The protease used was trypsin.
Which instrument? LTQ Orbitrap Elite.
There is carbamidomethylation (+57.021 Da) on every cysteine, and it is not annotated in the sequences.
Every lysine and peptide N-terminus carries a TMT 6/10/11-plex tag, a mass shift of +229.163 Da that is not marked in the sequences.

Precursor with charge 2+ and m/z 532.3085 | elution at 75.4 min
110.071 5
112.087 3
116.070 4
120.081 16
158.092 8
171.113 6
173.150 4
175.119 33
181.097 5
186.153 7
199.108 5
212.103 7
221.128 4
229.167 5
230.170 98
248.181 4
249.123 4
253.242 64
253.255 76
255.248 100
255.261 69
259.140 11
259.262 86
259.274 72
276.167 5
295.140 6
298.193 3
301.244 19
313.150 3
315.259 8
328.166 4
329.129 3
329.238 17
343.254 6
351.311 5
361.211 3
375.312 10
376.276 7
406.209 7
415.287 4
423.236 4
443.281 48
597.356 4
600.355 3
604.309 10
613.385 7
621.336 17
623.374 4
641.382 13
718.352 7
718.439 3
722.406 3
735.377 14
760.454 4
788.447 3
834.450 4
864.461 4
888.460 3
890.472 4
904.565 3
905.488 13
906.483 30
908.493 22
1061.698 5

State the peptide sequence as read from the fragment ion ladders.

Precursor m/z 532.3085 at 2+ works out to 1062.602 Da neutral mass.

The y series goes from the C-terminus, and its starting value is water plus a proton (19.018):
y1 175.119: +156.101 = R
y2 276.167: +101.048 = T
y3 423.236: +147.069 = F
y5 621.336: +198.100 = a mass that would fit P + T
y6 735.377: +114.041 = N
From: last y ion; to: whole peptide (MH+); difference: 328.23 = V with the terminal +229.16

b series | from N-terminus | start H+ (1.007):
b1 329.238: +328.231 = V with the terminal +229.16
b2 443.281: +114.043 = N
b4 641.382: +198.101 = a mass that would fit P + T
b5 788.447: +147.065 = F
Interval from the last b ion to the full peptide (MH+ less H2O): 257.15 = a mass that would fit R + T

Together the steps give VN[gap 198.101]FTR, with each open stretch written as its mass.

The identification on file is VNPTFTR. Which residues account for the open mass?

198.101 Da is PT, whose residues add up to 198.100.
The peptide's calculated mass is 1062.602 Da.

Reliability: 0.99
What each peak is: 112.087: immonium R-NH3, 120.081: immonium F, 158.092: y1-NH3, 175.119: y1, 230.170: cleaved tag, 259.140: y2-NH3, 276.167: y2, 295.140: int. NPT-H2O, 301.244: a1, 313.150: int. NPT, 329.238: b1, 406.209: y3-NH3, 415.287: a2, 423.236: y3, 443.281: b2, 604.309: y5-NH3, 613.385: a4, 621.336: y5, 623.374: b4-H2O, 641.382: b4, 718.352: y6-NH3, 735.377: y6, 760.454: a5, 788.447: b5